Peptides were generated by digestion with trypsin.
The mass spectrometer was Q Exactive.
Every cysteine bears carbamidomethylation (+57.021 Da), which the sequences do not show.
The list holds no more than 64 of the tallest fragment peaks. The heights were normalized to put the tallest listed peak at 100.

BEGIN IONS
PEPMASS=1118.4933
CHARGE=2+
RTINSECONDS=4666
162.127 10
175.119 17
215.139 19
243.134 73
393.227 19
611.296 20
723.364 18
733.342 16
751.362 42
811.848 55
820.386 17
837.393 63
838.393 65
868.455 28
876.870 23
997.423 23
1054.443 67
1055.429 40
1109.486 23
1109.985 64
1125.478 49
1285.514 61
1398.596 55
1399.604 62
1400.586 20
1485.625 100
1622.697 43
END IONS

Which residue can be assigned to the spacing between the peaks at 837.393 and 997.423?
Between the peaks lies a gap of 160.030, matching cysteine (C) with carbamidomethylation, for which the residue mass is 160.031.

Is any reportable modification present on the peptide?
Yes, the following: deamidation on Q5.

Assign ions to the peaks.
175.119 y1 +R, 393.227 y3 +AF, 611.296 y5 +SM, 837.393 y7 +PE, 997.423 y8 +C, 1054.443 y9 +G, 1125.478 y10 +A, 1285.514 y11 +C, 1398.596 y12 +L, 1485.625 y13 +S, 1622.697 y14 +H, 811.848 y14 2+, 243.134 b2 +EL, 751.362 b6, 838.393 b7 +S, 1399.604 b12, 820.386 b7-H2O, 215.139 a2, 723.364 a6, 1109.486 parent-H2O 2+, 1109.985 parent-NH3 2+

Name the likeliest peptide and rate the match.
ELIEQ(deam)HSLCAGCPESMAFR, fairly high

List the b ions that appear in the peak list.
b2, b6, b7 and b12.

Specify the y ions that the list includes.
y1, y3, y5, y7, y8, y9, y10, y11, y12, y13 and y14.